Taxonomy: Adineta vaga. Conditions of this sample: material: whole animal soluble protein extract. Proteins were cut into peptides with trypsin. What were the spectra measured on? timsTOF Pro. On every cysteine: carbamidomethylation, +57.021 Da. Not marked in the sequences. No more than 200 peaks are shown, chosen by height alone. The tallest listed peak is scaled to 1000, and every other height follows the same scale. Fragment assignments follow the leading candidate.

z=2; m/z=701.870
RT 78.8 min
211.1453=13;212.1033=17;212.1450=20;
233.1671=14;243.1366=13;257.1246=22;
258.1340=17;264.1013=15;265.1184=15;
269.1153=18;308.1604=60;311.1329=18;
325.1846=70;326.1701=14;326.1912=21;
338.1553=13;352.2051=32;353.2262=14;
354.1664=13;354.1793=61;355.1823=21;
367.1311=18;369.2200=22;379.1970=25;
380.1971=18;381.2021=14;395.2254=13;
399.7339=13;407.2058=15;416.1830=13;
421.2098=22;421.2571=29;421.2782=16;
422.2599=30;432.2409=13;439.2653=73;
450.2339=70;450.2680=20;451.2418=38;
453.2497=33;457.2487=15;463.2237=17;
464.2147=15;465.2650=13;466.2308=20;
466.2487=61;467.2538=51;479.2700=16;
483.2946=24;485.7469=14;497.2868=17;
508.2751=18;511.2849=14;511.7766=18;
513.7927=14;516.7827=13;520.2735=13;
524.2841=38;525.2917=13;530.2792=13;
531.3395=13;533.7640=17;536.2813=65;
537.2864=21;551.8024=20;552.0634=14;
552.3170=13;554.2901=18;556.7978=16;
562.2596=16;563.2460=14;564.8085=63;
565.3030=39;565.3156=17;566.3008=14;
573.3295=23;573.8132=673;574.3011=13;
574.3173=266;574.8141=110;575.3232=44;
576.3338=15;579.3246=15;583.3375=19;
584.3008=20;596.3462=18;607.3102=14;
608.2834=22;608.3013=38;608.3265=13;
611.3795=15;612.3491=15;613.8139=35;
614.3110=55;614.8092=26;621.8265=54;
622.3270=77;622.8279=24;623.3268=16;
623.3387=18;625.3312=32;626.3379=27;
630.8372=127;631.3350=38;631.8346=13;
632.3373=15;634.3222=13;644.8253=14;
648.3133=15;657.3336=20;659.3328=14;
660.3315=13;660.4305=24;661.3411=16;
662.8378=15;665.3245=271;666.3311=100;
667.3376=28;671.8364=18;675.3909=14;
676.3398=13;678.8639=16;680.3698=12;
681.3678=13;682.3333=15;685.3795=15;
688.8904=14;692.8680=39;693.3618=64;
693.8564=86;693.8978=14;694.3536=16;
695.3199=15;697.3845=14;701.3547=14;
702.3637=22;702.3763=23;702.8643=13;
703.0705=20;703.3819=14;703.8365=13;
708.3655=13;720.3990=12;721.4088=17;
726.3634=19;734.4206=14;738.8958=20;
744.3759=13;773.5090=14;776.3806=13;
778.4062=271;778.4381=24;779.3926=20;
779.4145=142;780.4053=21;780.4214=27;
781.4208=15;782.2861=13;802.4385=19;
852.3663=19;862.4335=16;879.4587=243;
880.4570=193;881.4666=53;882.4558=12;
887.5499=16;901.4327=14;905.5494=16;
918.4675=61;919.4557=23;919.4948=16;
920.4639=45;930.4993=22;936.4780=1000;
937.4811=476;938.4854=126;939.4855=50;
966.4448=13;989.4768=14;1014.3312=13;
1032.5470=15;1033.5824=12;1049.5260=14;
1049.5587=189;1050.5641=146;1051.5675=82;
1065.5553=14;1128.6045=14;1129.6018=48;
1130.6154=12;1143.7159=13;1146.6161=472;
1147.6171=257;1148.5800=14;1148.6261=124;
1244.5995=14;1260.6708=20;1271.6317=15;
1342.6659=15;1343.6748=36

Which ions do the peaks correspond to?
y3 +FVR (421.2571); y4 +D (536.2813); y5 +E (665.3245); y6 +I (778.4062); y7 +T (879.4587); y8 +G (936.4780); y9 +L (1049.5587); y10 +P (1146.6161); y10(2+) (573.8132); y11 +N (1260.6708); y11(2+) (630.8372); b3 +AAN (257.1246); b4 +P (354.1793); b6 +LG (524.2841); b7 +T (625.3312); y7-NH3 (862.4335); y8-H2O (918.4675); y8-NH3 (919.4557); y9-NH3 (1032.5470); y10-H2O (1128.6045); y10-NH3 (1129.6018); y10-H2O(2+) (564.8085); y10-NH3(2+) (565.3030); y11-H2O(2+) (621.8265); y11-NH3(2+) (622.3270); b5-NH3 (450.2339); b7-NH3 (608.3013); b8-H2O (720.3990); precursor-H2O(2+) (692.8680); precursor-NH3(2+) (693.3618); int(PL) (211.1453); int(NP) (212.1033); int(IE) (243.1366); int(NPL) (325.1846); int(NPL) isotope (326.1912); b4 isotope (355.1823); b6 isotope (525.2917); y4 isotope (537.2864); y10-H2O(2+) isotope (565.3156); y10(2+) isotope (574.3173); y10(2+) 2nd isotope (574.8141); y11-NH3(2+) isotope (622.8279); y11-NH3(2+) 2nd isotope (623.3268); b7 isotope (626.3379); y11(2+) isotope (631.3350); y11(2+) 2nd isotope (631.8346); y11(2+) 3rd isotope (632.3373); y5 isotope (666.3311); y5 2nd isotope (667.3376); y6 isotope (779.4145); y6 2nd isotope (780.4214); y6 3rd isotope (781.4208); y7 isotope (880.4570); y7 2nd isotope (881.4666); y8 isotope (937.4811); y8 2nd isotope (938.4854); y8 3rd isotope (939.4855); y9 isotope (1050.5641); y9 2nd isotope (1051.5675); y10 isotope (1147.6171); y10 2nd isotope (1148.6261)

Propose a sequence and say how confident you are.
AANPLGTIEDFVR, firm